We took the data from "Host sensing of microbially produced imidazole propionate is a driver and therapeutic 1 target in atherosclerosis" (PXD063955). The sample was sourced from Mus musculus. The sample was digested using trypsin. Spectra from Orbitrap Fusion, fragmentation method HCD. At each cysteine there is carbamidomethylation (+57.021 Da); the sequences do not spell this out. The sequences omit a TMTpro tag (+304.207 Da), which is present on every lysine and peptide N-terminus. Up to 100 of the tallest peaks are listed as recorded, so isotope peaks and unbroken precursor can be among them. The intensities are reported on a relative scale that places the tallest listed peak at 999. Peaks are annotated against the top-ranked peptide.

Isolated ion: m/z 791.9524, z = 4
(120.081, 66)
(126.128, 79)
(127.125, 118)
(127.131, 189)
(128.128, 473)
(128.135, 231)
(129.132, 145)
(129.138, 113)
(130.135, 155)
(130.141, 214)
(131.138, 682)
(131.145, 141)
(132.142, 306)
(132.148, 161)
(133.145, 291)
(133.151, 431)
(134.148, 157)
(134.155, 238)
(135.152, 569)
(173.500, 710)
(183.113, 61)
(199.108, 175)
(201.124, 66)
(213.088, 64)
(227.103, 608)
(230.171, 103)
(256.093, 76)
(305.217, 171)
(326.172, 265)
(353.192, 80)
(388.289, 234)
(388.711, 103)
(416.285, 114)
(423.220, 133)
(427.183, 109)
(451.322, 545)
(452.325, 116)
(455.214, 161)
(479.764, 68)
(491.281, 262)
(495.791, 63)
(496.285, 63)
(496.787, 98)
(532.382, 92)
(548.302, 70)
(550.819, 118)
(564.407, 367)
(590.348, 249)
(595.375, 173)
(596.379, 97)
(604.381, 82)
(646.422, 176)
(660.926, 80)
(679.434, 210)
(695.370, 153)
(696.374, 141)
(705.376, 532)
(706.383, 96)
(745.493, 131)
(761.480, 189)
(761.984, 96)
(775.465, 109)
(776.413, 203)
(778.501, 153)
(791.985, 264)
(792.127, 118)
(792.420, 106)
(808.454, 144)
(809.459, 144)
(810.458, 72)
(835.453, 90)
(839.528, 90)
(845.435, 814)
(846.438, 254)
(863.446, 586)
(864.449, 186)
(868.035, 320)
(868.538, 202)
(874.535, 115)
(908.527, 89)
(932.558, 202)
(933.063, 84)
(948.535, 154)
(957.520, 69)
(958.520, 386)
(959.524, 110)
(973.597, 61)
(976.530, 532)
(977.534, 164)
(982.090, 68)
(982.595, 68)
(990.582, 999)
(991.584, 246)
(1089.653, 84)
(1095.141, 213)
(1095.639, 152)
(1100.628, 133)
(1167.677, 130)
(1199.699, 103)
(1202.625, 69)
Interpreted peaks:
451.322,y1 +K
564.407,y2 +I
679.434,y3 +D
778.501,y4 +V
990.582,y6 +PD
495.791,y6^2
1089.653,y7 +V
761.480,y8^2 +K
839.528,y10^2 +GV
868.035,y11^2 +G
932.558,y12^2 +E
982.090,y13^2 +V
1095.141,y15^2 +PE
491.281,b2 +AD
590.348,b3 +V
705.376,b4 +D
776.413,b5 +A
863.446,b6 +S
976.530,b7 +L
1202.625,b9 +PE
845.435,b6-18
958.520,b7-18
835.453,a6
948.535,a7
183.113,int SL-18
199.108,int PE-28
201.124,int SL
213.088,int PD
227.103,int PE
326.172,int PEV
427.183,int PDVD
455.214,int PEVE
532.382,int VK
646.422,int GGVK
305.217,cleaved tag
126.128,tag reporter
127.125,tag reporter
127.131,tag reporter
128.128,tag reporter
128.135,tag reporter
129.132,tag reporter
129.138,tag reporter
130.135,tag reporter
130.141,tag reporter
131.138,tag reporter
131.145,tag reporter
132.142,tag reporter
132.148,tag reporter
133.145,tag reporter
133.151,tag reporter
134.148,tag reporter
134.155,tag reporter
135.152,tag reporter
452.325,y1 iso1
706.383,b4 iso1
761.984,y8^2 iso1
846.438,b6-18 iso1
864.449,b6 iso1
868.538,y11^2 iso1
933.063,y12^2 iso1
959.524,b7-18 iso1
977.534,b7 iso1
982.595,y13^2 iso1
991.584,y6 iso1
1095.639,y15^2 iso1
Likeliest peptide: ADVDASLPEVEGGVKVPDVDIK 99%
Mods: only the fixed ones
Calculated mass: 3163.7798 Da
Mass error: +0.2 ppm
Share of listed intensity explained: 78%
Cleavages seen: 17 of 21
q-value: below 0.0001
Source protein: AHNAK nucleoprotein (Ahnak, E9Q616)
Organism: Mus musculus
Measured neutral mass: 3163.780 Da
Residues whose order the peaks leave open: A1-D2, P8-E9, G13-V14, P17-D18